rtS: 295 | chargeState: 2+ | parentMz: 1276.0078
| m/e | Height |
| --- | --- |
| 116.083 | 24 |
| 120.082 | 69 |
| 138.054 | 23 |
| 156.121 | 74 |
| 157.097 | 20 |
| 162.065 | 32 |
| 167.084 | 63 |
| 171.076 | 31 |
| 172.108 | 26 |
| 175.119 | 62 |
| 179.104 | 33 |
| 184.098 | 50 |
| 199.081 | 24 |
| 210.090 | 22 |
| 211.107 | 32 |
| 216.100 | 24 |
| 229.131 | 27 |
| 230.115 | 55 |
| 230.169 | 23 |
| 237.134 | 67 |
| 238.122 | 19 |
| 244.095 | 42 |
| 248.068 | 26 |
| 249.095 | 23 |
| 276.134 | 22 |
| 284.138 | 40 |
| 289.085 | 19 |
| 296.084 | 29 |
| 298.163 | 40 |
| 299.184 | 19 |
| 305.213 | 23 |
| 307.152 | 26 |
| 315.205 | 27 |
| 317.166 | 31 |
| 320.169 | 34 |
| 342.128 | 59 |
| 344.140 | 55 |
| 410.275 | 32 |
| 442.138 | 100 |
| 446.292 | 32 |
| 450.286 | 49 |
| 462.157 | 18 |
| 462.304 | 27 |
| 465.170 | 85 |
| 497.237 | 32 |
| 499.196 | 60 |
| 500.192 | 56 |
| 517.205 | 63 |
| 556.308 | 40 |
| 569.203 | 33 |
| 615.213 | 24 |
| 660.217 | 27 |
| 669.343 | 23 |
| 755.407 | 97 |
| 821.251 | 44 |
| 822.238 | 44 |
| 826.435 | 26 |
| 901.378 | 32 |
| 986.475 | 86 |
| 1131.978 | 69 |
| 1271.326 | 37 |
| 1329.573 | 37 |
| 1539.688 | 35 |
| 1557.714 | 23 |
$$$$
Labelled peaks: 289.085 = b2, 305.213 = whole tag, 660.217 = b5, 755.407 = y4, 826.435 = y5, 986.475 = y6, 1131.978 = y18^2, 1539.688 = y12-H2O, 1557.714 = y12
Candidates:
- [+42.0106]-MDPNC[+57.0215]SC[+57.0215]SPVGSC[+57.0215]AC[+57.0215]AGSC[+57.0215]K[+304.2071] [probable, 90%]
PTMs: acetylation on the N-terminus, carbamidomethylation on C5, carbamidomethylation on C7, carbamidomethylation on C13, carbamidomethylation on C15, carbamidomethylation on C19 and a TMTpro tag on K20 | Calculated mass: 2550.0060 Da | Precursor error: -2.0 ppm | Explained intensity: 16% | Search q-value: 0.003 | Protein: Metallothionein-1X (MT1X, P80297) | Residues: 1-20 | Protein's organism: Homo sapiens | Neutral mass: 2550.001 Da | Residues whose order the peaks leave open: M1-D2, P3-C5, S6-S8, P9-A14, G17-K20

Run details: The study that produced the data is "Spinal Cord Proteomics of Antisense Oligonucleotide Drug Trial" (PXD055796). The sample is from Homo sapiens. Enzyme: trypsin. Run on Orbitrap Astral, fragmented with HCD.